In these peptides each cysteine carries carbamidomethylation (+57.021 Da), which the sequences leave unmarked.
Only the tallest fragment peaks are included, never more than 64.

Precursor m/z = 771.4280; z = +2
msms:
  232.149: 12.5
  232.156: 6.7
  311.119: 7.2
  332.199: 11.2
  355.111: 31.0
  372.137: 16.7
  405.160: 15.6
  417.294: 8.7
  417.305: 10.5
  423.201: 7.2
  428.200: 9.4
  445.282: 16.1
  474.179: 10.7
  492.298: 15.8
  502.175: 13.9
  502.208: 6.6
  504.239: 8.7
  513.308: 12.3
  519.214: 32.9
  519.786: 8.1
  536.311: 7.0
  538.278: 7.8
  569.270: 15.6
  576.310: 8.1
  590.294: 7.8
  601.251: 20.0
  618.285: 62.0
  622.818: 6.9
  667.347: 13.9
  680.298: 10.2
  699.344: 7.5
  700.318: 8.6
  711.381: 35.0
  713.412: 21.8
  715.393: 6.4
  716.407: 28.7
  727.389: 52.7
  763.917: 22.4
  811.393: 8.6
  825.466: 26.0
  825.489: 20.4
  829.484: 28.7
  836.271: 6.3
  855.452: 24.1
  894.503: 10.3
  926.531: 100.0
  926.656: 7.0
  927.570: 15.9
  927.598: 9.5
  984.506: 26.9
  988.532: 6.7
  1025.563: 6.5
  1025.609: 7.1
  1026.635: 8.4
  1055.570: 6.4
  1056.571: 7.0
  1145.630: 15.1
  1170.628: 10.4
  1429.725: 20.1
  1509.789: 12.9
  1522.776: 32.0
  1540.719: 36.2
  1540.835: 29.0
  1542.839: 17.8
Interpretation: LFALIEQPVNNQR
Probability: 90%
Mass error: +3.4 ppm
Bond coverage: 4 of 12
Interpreted peaks:
- 727.389: y6
- 855.452: y7 +Q
- 332.199: b3 +LFA
- 445.282: b4 +L
- 894.503: b8-H2O

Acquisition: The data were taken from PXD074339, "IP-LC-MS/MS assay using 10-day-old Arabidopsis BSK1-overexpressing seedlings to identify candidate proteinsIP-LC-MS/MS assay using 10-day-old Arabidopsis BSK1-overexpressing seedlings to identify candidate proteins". The analysed material came from Arabidopsis thaliana. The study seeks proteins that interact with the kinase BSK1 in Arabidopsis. Conditions of this sample: material: seedlings; time: 10 days; extract: anti-GFP immunoprecipitation. The digestion used trypsin. Acquired on timsTOF Pro with CID.